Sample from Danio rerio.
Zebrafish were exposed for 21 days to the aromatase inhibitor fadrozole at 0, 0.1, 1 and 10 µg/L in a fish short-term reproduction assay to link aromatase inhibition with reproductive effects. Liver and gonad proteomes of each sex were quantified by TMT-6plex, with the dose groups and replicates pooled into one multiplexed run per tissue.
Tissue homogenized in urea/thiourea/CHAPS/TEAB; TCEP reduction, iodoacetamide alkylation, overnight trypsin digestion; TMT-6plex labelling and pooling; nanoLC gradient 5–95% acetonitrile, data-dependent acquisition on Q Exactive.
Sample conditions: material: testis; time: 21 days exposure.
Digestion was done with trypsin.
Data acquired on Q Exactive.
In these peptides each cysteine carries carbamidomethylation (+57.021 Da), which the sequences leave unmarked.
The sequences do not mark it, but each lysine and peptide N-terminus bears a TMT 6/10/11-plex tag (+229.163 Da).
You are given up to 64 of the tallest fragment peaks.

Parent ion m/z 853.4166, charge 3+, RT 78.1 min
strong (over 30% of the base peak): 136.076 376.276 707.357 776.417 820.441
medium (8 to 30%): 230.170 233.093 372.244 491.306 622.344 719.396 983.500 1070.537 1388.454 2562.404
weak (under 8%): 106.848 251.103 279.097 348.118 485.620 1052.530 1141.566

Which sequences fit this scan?
AAGYDLYSAYDYSIGPMDK, secure

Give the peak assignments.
{"immonium Y": 136.076, "tag ion": 230.170, "internal YS-18": 233.093, "internal YS": 251.103, "internal YD": 279.097, "b2": 372.244, "y1": 376.276, "y2": 491.306, "y3": 622.344, "b5": 707.357, "y4": 719.396, "y5": 776.417, "b6": 820.441, "b7": 983.500, "b8-18": 1052.530, "b8": 1070.537, "b9": 1141.566}

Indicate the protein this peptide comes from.
Deoxyuridine 5'-triphosphate nucleotidohydrolase (dut, Q5XJ23), residues 68 to 86.

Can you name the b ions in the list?
b2, b5, b6, b7, b8 and b9.

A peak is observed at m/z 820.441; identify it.
m/z 820.441 is assigned as b6, that is, the first 6 residues (AAGYDL), charge 1+.